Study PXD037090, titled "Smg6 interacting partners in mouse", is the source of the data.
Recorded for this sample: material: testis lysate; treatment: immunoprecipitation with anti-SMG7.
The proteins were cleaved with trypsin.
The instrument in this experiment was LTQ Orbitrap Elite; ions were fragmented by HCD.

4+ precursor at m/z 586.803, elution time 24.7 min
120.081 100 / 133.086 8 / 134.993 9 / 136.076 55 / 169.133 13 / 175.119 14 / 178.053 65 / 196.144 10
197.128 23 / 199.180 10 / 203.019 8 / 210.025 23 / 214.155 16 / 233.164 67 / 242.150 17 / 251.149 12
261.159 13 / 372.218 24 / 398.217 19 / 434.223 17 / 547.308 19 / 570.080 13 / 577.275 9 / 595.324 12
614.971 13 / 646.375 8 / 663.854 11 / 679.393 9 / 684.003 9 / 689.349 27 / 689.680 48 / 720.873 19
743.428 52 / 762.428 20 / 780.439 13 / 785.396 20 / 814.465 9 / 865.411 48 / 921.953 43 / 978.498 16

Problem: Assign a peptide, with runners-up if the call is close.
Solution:
1) FLQLLC[+57.0215]ENHNRELQNFLR (99%)

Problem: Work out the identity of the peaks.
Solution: {"F immonium": 120.081, "a2": 233.164, "y13++": 865.411, "y14++": 921.953, "y12++": 785.396, "y11++": 720.873, "LQ internal": 242.150, "y15++": 978.498, "LQ-CO internal": 214.155, "y1": 175.119, "b2": 261.159, "y14+++": 614.971, "y9++": 595.324, "y10++": 663.854, "y13+++": 577.275}
Another precursor seems to contribute: IHFPLATYAPVISAEK/3 at m/z 586.33, with b2 251.149, b3 398.217, y4 434.223, y5 547.308, y6 646.375, b6 679.393, y7 743.428, b7 780.439, y8 814.465